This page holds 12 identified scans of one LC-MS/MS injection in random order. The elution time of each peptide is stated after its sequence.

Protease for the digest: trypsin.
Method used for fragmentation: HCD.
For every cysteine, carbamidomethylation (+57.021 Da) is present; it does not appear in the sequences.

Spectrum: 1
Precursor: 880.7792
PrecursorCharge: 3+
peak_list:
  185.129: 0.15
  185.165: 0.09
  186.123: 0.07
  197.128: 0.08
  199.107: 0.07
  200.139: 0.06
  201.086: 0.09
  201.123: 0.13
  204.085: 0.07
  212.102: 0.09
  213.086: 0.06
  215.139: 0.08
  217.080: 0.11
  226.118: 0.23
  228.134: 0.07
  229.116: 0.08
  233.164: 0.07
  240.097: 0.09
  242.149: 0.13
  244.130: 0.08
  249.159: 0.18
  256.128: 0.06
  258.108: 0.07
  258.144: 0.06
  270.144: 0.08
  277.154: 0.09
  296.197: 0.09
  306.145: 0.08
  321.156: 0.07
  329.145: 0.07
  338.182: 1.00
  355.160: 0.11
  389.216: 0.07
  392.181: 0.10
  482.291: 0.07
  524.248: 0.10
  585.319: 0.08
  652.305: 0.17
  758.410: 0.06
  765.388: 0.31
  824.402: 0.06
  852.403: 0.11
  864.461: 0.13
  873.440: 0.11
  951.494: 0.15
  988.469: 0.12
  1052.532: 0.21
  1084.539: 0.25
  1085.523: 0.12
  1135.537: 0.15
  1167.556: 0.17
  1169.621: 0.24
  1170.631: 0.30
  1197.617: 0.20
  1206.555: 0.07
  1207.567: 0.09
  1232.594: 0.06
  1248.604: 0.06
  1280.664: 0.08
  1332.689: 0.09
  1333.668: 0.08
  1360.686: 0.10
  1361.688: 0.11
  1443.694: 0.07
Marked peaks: 199.107 = PT internal, 201.123 = SI internal, 217.080 = DT internal, 226.118 = b3-H2O, 228.134 = GGI internal, 229.116 = LD internal, 242.149 = LQ internal, 244.130 = b3, 249.159 = IY-CO internal, 256.128 = PTG internal, 258.144 = GSI internal, 277.154 = IY internal, 321.156 = y2-NH3, 338.182 = y2, 392.181 = YLD internal, 524.248 = y4, 652.305 = y5, 765.388 = y6, 864.461 = y7, 951.494 = y8, 1052.532 = y9, 1084.539 = b12, 1167.556 = y10, 1169.621 = a13, 1170.631 = a13 isotope, 1197.617 = b13, 1280.664 = y11, 1332.689 = a14, 1360.686 = b14, 1361.688 = b14 isotope, 1443.694 = y12
Peptide call: VGSISDRPTGGGIYLDTSVLQADYR
Estimated confidence: very high
Lower-ranked matches: none close
RT: 54.1 min

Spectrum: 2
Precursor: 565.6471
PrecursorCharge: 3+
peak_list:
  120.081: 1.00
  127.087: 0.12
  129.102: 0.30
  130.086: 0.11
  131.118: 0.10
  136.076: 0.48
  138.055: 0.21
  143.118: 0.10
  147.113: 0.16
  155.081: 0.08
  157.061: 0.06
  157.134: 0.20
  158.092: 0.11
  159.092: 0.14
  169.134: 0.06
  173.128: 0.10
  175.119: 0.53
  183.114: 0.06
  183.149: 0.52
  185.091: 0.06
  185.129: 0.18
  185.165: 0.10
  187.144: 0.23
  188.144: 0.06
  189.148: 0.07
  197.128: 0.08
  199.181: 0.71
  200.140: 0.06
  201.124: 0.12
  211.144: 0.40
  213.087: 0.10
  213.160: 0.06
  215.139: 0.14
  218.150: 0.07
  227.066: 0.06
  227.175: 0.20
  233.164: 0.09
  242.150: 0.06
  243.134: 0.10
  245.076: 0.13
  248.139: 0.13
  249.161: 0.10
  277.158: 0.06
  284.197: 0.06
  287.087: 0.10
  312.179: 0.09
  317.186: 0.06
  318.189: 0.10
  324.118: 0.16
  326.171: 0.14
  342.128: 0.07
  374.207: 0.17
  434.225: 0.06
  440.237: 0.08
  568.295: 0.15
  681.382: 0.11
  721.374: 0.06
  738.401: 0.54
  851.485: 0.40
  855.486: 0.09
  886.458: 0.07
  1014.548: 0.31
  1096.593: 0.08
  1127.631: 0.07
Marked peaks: 136.076 = Imm-Y, 158.092 = y1-NH3, 175.119 = y1, 199.181 = a2, 227.175 = b2, 284.197 = LGL internal, 312.179 = y2, 324.118 = EDP-H2O internal, 326.171 = DPL internal, 342.128 = EDP internal, 374.207 = PLY internal, 440.237 = y3, 568.295 = b5, 681.382 = b6, 721.374 = y6-NH3, 738.401 = y6, 851.485 = y7, 1014.548 = b9, 1127.631 = b10
Peptide call: LLEDPLYLGLQQHR
Estimated confidence: very high
Lower-ranked matches: none close
RT: 49.0 min

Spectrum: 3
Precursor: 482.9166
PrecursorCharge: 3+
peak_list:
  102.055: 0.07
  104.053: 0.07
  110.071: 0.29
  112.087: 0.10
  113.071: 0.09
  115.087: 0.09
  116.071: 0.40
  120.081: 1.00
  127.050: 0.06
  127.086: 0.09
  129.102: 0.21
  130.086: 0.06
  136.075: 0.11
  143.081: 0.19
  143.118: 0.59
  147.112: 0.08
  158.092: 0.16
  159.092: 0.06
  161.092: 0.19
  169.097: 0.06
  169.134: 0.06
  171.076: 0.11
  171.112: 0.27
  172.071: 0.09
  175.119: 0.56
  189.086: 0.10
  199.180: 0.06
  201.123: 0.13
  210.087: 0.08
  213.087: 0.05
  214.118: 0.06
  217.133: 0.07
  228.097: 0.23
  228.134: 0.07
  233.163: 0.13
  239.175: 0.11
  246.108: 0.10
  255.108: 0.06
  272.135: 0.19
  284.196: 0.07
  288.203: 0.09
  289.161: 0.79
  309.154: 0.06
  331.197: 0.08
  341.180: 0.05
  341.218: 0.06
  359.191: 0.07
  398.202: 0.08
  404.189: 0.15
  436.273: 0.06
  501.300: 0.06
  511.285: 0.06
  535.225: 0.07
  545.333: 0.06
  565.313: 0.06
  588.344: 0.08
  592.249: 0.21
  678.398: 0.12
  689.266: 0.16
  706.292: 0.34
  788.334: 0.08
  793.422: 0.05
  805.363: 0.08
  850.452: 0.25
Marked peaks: 104.053 = Imm-M, 112.087 = Imm-R-NH3, 158.092 = y1-NH3, 161.092 = a2, 171.076 = b2-H2O, 175.119 = y1, 189.086 = b2, 228.097 = b3-H2O, 246.108 = b3, 272.135 = y2-NH3, 284.196 = GII internal, 289.161 = y2, 331.197 = a4, 341.180 = b4-H2O, 341.218 = GIIG internal, 359.191 = b4, 404.189 = y3, 511.285 = b6-H2O, 535.225 = y4, 592.249 = y5, 689.266 = y6-NH3, 706.292 = y6, 788.334 = y7-NH3, 805.363 = y7
Peptide call: STGIIGIVNGMDNR
Estimated confidence: very high
Lower-ranked matches: none close
RT: 47.0 min

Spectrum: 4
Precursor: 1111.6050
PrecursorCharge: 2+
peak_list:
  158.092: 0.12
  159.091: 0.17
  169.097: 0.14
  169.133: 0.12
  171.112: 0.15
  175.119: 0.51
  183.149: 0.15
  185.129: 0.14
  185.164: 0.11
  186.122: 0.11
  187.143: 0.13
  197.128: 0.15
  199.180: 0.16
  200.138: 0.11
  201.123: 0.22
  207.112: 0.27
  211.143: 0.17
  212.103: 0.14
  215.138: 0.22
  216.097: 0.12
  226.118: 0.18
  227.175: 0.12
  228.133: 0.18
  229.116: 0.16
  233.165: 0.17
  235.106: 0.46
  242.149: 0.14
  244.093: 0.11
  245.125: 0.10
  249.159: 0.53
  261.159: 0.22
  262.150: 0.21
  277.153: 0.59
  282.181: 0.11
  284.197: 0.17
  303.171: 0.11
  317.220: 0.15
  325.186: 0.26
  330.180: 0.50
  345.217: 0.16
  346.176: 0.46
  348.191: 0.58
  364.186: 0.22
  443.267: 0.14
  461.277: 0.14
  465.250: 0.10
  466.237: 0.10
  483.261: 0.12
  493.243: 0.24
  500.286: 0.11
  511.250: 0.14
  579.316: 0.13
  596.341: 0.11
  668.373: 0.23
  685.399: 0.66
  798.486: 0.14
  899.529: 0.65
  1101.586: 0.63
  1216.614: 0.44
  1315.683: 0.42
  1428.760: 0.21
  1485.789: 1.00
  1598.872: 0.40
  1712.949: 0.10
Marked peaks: 158.092 = y1-NH3, 171.112 = IG internal, 175.119 = y1, 183.149 = LP-CO internal, 187.143 = TL-CO internal, 197.128 = TL-H2O internal, 199.180 = LI-CO internal, 200.138 = LN-CO internal, 201.123 = LS internal, 207.112 = SF-CO internal, 211.143 = LP internal, 215.138 = TL internal, 227.175 = LI internal, 228.133 = LN internal, 233.165 = FL-CO internal, 235.106 = SF internal, 245.125 = y2-NH3, 249.159 = a2, 261.159 = FL internal, 262.150 = y2, 277.153 = b2, 284.197 = LIG internal, 325.186 = PLN internal, 330.180 = LSF-H2O internal, 346.176 = b3-H2O, 348.191 = LSF internal, 364.186 = b3, 461.277 = LSFL internal, 483.261 = a4, 493.243 = b4-H2O, 511.250 = b4, 668.373 = y6-NH3, 685.399 = y6, 798.486 = y7, 899.529 = y8, 1101.586 = y10, 1216.614 = y11, 1315.683 = y12, 1428.760 = y13, 1485.789 = y14, 1598.872 = y15
Peptide call: YLSFLIGLVDSDTLPLNVSR
Estimated confidence: very high
Lower-ranked matches: none close
RT: 75.8 min

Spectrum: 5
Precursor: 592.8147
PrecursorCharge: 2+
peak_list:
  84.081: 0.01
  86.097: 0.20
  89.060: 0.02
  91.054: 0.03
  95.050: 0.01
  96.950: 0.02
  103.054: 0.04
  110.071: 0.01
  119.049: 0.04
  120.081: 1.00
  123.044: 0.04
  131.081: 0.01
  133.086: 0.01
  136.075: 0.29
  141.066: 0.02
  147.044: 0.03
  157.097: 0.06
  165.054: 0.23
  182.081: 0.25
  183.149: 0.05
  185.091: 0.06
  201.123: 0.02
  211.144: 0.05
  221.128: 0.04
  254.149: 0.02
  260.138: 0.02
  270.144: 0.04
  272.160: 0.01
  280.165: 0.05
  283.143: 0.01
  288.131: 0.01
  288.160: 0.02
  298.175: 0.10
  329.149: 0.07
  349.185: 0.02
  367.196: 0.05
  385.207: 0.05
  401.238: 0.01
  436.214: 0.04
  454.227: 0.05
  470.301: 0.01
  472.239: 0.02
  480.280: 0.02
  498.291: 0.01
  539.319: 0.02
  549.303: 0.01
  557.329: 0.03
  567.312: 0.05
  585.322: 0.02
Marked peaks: 86.097 = Imm-L/I, 120.081 = Imm-F, 136.075 = Imm-Y, 157.097 = a2, 182.081 = y1, 183.149 = PL-CO internal, 185.091 = b2, 201.123 = LS internal, 211.144 = PL internal, 254.149 = LGT-H2O internal, 272.160 = LGT internal, 280.165 = b3-H2O, 298.175 = b3, 329.149 = y2, 367.196 = b4-H2O, 385.207 = b4, 401.238 = LSSI internal, 454.227 = b5-H2O, 472.239 = b5, 498.291 = PLSSI internal, 557.329 = a6, 567.312 = b6-H2O, 585.322 = b6
Peptide call: SPLSSILGTFY
Estimated confidence: very high
Lower-ranked matches: none close
RT: 73.7 min

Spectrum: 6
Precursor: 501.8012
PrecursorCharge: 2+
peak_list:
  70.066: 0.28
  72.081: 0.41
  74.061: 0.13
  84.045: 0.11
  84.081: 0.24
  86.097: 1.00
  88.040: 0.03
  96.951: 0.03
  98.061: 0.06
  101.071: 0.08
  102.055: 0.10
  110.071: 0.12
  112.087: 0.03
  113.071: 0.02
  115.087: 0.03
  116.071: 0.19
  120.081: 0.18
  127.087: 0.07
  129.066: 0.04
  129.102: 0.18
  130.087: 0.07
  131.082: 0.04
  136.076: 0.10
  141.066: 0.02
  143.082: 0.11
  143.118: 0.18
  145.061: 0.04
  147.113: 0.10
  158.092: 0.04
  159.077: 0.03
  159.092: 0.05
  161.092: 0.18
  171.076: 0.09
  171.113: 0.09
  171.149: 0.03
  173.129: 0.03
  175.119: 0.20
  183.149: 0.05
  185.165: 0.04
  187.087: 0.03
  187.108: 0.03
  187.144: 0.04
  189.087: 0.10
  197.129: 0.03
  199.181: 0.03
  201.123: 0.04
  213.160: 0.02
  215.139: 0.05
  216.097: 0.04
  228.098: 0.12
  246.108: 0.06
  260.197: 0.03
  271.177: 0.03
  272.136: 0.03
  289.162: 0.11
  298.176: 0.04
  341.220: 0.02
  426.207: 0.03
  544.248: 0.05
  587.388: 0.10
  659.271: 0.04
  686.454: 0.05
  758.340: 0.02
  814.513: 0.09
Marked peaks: 72.081 = Imm-V, 74.061 = a1, 86.097 = Imm-L/I, 101.071 = GA-CO internal, 112.087 = Imm-R-NH3, 129.066 = GA internal, 143.118 = AV-CO internal, 145.061 = SG internal, 158.092 = y1-NH3, 161.092 = a2, 171.076 = b2-H2O, 171.113 = AV internal, 173.129 = SL-CO internal, 175.119 = y1, 185.165 = LV-CO internal, 187.108 = VS internal, 189.087 = b2, 201.123 = SL internal, 213.160 = LV internal, 216.097 = SGA internal, 228.098 = b3-H2O, 246.108 = b3, 271.177 = y2-NH3, 587.388 = y5, 686.454 = y6, 814.513 = y8
Peptide call: TSGAVSLVLR
Estimated confidence: very high
Lower-ranked matches: none close
RT: 31.7 min

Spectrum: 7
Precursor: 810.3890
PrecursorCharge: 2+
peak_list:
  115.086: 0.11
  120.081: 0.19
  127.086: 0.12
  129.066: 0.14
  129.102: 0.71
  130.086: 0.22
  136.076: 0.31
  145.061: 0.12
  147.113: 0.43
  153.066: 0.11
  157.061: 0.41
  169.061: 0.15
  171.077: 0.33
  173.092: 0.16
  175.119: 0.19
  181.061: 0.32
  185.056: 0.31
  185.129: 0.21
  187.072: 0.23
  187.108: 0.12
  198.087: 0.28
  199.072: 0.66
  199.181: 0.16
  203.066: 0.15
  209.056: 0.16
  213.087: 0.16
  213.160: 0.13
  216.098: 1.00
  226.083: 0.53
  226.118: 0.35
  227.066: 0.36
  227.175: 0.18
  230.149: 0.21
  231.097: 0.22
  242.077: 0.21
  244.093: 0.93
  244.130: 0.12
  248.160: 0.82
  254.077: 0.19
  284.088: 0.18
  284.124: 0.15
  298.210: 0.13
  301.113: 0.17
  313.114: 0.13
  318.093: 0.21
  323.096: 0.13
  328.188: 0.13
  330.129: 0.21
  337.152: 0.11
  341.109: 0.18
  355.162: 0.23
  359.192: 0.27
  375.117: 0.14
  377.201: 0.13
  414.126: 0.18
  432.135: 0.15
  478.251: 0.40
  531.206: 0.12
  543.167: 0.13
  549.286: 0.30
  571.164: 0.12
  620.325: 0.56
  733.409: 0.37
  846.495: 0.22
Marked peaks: 129.102 = y1-H2O, 130.086 = y1-NH3, 145.061 = GS internal, 147.113 = y1, 169.061 = EG-H2O internal, 173.092 = AT internal, 185.056 = SD-H2O internal, 185.129 = IA internal, 187.072 = EG internal, 199.181 = II-CO internal, 203.066 = SD internal, 213.087 = TE-H2O internal, 213.160 = VI internal, 216.098 = a2, 226.083 = b2-H2O, 226.118 = AAT-H2O internal, 227.066 = b2-NH3, 227.175 = II internal, 230.149 = y2-H2O, 231.097 = TE internal, 244.093 = b2, 244.130 = AAT internal, 248.160 = y2, 284.088 = b3-NH3, 298.210 = IIA internal, 301.113 = b3, 318.093 = SDD internal, 328.188 = DVI internal, 330.129 = DDV internal, 341.109 = b4-NH3, 359.192 = y3-H2O, 375.117 = GSDD internal, 377.201 = y3, 478.251 = y4, 543.167 = b6-NH3, 549.286 = y5, 620.325 = y6, 733.409 = y7, 846.495 = y8
Peptide call: NEGGSDDVIIAATETK
Estimated confidence: very high
Lower-ranked matches: none close
RT: 33.9 min

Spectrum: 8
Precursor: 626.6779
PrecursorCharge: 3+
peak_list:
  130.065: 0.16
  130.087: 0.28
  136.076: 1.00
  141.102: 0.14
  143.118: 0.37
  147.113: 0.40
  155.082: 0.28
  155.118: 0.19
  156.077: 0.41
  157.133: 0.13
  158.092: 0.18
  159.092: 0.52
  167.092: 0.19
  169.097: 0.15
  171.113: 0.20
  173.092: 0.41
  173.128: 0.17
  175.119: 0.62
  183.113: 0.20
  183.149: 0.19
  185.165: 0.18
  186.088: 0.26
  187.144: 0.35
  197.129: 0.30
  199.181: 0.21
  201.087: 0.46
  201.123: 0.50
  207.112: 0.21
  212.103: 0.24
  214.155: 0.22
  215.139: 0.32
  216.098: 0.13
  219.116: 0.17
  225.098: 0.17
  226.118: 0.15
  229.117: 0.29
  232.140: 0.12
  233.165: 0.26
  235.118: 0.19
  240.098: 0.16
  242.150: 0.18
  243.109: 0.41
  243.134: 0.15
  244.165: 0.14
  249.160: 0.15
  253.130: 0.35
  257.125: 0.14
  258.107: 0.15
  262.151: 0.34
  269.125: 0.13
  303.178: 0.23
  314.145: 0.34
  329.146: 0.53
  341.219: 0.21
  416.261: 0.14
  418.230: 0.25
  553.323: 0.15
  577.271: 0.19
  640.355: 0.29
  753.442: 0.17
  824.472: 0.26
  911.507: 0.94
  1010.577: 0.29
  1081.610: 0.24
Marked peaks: 158.092 = y1-NH3, 173.092 = a2, 175.119 = y1, 201.087 = b2, 232.140 = y2, 242.150 = IAG internal, 243.109 = GGQ internal, 257.125 = GQA internal, 303.178 = y3, 314.145 = GGQA internal, 329.146 = b3, 341.219 = LLGG internal, 416.261 = y4, 553.323 = y5, 640.355 = y6, 753.442 = y7, 824.472 = y8, 911.507 = y9, 1010.577 = y10, 1081.610 = y11
Peptide call: AEQLLGGQAVSALSHIAGR
Estimated confidence: very high
Lower-ranked matches: none close
RT: 53.3 min

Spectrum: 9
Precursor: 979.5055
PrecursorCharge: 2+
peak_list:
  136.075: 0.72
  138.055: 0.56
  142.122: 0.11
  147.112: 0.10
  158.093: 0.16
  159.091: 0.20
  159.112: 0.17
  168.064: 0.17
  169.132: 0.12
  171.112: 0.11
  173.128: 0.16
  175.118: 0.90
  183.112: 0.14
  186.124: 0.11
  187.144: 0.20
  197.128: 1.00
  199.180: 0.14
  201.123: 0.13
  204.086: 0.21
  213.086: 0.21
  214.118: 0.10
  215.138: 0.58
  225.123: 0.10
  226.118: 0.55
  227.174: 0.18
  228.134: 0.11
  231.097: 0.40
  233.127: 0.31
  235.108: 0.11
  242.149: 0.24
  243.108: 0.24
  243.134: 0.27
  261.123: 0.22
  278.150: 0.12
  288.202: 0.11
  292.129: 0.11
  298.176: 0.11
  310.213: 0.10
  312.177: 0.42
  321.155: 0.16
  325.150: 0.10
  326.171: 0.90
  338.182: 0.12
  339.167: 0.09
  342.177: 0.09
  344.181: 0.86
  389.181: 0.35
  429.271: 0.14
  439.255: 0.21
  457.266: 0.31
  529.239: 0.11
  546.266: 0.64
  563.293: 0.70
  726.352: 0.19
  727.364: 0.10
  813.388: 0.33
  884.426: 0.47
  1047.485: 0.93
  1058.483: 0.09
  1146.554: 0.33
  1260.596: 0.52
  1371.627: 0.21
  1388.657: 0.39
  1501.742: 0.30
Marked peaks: 136.075 = Imm-Y, 158.093 = y1-NH3, 175.118 = y1, 186.124 = NV-CO internal, 187.144 = a2, 197.128 = b2-H2O, 199.180 = LL-CO internal, 213.086 = TE-H2O internal, 214.118 = NV internal, 215.138 = b2, 225.123 = EL-H2O internal, 226.118 = PQ internal, 227.174 = LL internal, 231.097 = TE internal, 233.127 = YP-CO internal, 235.108 = YA internal, 242.149 = LQ internal, 243.108 = QN internal, 243.134 = EL internal, 261.123 = YP internal, 292.129 = QY internal, 321.155 = y2-NH3, 326.171 = b3-H2O, 338.182 = y2, 342.177 = QNV internal, 344.181 = b3, 389.181 = YPQ internal, 429.271 = a4, 439.255 = b4-H2O, 457.266 = b4, 546.266 = y4-NH3, 563.293 = y4, 726.352 = y5, 813.388 = y6, 884.426 = y7, 1047.485 = y8, 1146.554 = y9, 1260.596 = y10, 1371.627 = y11-NH3, 1388.657 = y11, 1501.742 = y12
Peptide call: LTELLQNVYASYPQYR
Estimated confidence: very high
Lower-ranked matches: none close
RT: 58.2 min

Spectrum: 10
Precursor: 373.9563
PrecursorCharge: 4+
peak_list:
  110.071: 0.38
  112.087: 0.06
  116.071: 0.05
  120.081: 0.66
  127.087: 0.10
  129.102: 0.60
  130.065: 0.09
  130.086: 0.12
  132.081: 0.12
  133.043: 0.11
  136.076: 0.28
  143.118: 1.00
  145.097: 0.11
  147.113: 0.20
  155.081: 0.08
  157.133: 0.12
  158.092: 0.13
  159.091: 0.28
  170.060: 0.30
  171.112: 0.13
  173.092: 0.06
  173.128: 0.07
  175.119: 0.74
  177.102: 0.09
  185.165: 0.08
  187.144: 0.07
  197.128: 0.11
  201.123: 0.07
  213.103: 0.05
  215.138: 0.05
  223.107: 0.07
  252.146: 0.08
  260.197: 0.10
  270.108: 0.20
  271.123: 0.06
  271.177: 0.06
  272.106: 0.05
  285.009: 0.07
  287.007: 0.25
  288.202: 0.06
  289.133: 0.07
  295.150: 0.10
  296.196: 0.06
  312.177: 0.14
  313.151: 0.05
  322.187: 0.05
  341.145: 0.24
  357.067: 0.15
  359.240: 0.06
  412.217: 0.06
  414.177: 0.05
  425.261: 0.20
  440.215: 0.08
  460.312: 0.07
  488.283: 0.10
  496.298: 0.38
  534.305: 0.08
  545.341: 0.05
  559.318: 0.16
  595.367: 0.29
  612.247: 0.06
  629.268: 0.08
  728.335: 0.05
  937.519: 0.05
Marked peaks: 110.071 = Imm-H, 112.087 = Imm-R-NH3, 133.043 = Imm-C(cam), 143.118 = a2, 158.092 = y1-NH3, 171.112 = b2, 175.119 = y1, 270.108 = PGD internal, 295.150 = y2-NH3, 312.177 = y2, 322.187 = ALH internal, 341.145 = PGDA internal, 425.261 = y3, 440.215 = PGDAV internal, 496.298 = y4, 595.367 = y5, 728.335 = b7, 937.519 = y9
Peptide call: GLCKPGDAVVALHR
Estimated confidence: very high
Lower-ranked matches: none close
RT: 22.0 min

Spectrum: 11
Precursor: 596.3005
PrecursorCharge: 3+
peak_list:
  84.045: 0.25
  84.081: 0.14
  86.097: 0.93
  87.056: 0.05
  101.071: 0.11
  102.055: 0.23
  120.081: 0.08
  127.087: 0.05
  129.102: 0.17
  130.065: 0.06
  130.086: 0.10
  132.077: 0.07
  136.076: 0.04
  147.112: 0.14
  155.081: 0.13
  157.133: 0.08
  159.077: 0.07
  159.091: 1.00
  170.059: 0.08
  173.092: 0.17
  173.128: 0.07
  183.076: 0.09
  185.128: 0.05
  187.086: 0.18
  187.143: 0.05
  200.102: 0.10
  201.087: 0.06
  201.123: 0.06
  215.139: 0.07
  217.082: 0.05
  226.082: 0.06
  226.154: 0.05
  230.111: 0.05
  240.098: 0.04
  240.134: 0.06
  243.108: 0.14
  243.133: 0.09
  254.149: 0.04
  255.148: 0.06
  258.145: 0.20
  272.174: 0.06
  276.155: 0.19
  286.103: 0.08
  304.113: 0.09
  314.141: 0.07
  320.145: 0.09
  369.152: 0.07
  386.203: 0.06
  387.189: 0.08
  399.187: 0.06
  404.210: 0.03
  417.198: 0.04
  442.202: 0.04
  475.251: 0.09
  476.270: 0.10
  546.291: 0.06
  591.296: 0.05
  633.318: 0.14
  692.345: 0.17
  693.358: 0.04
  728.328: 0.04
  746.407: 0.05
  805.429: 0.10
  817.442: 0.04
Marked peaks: 84.045 = Imm-E-H2O, 84.081 = Imm-K-NH3, 86.097 = Imm-L/I, 87.056 = a1, 101.071 = Imm-Q, 102.055 = Imm-E, 129.102 = y1-H2O, 130.086 = y1-NH3, 147.112 = y1, 226.082 = b2-NH3, 230.111 = SAA internal, 243.108 = b2, 258.145 = y2-H2O, 276.155 = y2, 314.141 = b3, 386.203 = y3-H2O, 387.189 = y3-NH3, 404.210 = y3, 442.202 = b4, 475.251 = y4, 546.291 = y5, 633.318 = y6, 728.328 = b7, 746.407 = y7, 817.442 = y8
Peptide call: NQAQQSALEALSAAQEK
Estimated confidence: very high
Lower-ranked matches: none close
Likely also present: EAWLTDSIEK, 2+, precursor 596.30. Ions: 201.087 = b2, 476.270 = y4, 591.296 = y5, 692.345 = y6, 805.429 = y7
RT: 39.2 min

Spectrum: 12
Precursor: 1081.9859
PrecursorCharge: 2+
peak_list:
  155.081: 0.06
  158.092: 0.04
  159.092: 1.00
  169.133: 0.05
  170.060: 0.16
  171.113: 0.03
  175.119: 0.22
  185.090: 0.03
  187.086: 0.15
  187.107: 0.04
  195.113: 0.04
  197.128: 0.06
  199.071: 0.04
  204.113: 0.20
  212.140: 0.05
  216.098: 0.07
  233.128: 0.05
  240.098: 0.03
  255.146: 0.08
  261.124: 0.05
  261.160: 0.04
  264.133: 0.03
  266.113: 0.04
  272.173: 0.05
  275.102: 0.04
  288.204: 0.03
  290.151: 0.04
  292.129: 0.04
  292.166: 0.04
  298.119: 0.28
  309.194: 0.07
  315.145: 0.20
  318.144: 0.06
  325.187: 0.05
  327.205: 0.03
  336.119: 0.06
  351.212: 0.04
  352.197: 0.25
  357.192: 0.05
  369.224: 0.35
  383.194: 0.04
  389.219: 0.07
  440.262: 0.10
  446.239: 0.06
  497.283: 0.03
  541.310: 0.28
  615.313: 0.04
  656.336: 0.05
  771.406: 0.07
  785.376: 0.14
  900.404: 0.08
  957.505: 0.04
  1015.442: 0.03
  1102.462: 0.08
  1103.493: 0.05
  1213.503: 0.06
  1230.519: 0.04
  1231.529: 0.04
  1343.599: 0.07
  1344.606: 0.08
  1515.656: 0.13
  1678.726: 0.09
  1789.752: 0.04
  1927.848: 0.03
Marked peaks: 158.092 = y1-NH3, 159.092 = Imm-W, 171.113 = b2, 175.119 = y1, 195.113 = PP internal, 216.098 = QS internal, 255.146 = y2-NH3, 264.133 = QY-CO internal, 272.173 = y2, 292.129 = QY internal, 315.145 = WQ internal, 336.119 = YGD internal, 351.212 = y3-H2O, 352.197 = y3-NH3, 357.192 = b3, 369.224 = y3, 440.262 = y4, 541.310 = y5, 656.336 = y6, 785.376 = y7, 900.404 = y8, 1015.442 = y9, 1102.462 = y10, 1213.503 = y11-NH3, 1230.519 = y11, 1231.529 = y11 isotope, 1343.599 = y12, 1344.606 = y12 isotope, 1515.656 = y14, 1678.726 = y15, 1789.752 = y16-NH3
Peptide call: GIWQYGDIQSDDEDTAPPR
Estimated confidence: very high
Lower-ranked matches: none close
RT: 48.5 min